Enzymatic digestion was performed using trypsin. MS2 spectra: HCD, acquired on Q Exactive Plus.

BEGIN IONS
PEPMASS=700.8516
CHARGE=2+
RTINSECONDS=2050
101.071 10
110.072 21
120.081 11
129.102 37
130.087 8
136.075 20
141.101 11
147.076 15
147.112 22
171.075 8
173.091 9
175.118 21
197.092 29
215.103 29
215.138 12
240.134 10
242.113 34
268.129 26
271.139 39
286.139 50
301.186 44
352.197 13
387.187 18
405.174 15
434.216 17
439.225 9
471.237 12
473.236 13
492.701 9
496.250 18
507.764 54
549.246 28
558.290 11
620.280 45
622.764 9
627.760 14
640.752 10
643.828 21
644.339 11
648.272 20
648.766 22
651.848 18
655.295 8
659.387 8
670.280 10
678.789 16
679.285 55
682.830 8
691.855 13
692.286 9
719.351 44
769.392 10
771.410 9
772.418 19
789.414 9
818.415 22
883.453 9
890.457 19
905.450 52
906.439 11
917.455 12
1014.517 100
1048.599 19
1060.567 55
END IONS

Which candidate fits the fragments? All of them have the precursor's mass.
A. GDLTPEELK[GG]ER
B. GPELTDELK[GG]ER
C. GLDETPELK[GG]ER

A, which is GDLTPEELK[GG]ER. Matching b and y ions: 8 for A, 2 for B and 4 for C.

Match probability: 90%
Assigned peaks: 1014.517 (y7+), 507.764 (y7++), 286.139 (b3+), 268.129 (b3-H2O+), 175.118 (y1+), 387.187 (b4+), 691.855 (precursor-H2O++), 917.455 (y6+), 558.290 (y8++), 659.387 (y4+)